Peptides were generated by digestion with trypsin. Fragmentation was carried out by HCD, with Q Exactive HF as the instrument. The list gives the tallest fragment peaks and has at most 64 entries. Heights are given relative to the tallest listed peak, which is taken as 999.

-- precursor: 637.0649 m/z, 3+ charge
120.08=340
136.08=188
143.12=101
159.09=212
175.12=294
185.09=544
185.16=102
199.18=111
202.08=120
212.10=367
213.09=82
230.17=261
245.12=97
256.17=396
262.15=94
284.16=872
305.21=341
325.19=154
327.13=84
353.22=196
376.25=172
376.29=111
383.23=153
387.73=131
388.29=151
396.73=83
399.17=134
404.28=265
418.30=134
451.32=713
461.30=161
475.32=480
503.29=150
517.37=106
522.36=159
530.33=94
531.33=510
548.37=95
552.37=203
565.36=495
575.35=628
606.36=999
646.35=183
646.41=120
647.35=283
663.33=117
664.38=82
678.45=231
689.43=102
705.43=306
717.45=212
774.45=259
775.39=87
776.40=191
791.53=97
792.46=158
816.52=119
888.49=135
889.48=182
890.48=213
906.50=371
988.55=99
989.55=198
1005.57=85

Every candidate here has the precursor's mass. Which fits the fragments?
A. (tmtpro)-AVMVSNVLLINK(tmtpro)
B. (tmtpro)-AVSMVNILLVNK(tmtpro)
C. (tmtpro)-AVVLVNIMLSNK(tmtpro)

(tmtpro)-AVMVSNVLLINK(tmtpro), choice A. Tally of matched b and y ions: 11 for A, 6 for B and 4 for C.

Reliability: almost certain
Peak annotations:
451.32 y1
565.36 y2
678.45 y3
791.53 y4
376.25 b1
475.32 b2
606.36 b3
705.43 b4
792.46 b5
906.50 b6
1005.57 b7
774.45 b5-H2O
888.49 b6-H2O
889.48 b6-NH3
988.55 b7-NH3
305.21 cleaved tag